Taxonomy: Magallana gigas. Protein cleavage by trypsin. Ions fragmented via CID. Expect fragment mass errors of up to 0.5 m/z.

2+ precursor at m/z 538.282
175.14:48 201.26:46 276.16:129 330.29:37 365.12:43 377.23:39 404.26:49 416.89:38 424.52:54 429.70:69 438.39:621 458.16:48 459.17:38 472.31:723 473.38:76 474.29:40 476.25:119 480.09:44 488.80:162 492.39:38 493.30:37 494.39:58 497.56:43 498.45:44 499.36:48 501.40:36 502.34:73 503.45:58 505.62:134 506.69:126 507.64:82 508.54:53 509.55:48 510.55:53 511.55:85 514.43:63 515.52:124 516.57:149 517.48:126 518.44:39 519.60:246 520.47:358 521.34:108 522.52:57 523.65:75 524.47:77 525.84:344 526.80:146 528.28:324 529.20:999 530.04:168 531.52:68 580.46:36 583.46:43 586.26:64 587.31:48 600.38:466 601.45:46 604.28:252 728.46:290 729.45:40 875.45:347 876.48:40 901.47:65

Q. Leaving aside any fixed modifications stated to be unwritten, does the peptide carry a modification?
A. No modification to report.

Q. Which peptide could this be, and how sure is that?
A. VTFQQPAER
P(correct): 99%

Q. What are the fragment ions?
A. y1 (175.14); y4 (472.31); y5 (600.38); y6 (728.46); y7 (875.45); y7 2+ (438.39); y8 2+ (488.80); b2 (201.26); b4 (476.25); b5 (604.28); b8 (901.47); b3-H2O (330.29); b5-H2O (586.26); prec-H2O 2+ (529.20); y4 isotope (473.38); y5 isotope (601.45); y6 isotope (729.45); y7 isotope (876.48)

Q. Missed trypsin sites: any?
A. No site was missed.

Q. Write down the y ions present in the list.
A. y1, y4, y5, y6, y7 and y8.

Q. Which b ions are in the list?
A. b2, b4, b5 and b8.

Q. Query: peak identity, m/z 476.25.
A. m/z 476.25 is labelled b4, which refers to the first 4 residues (VTFQ), charge 1+.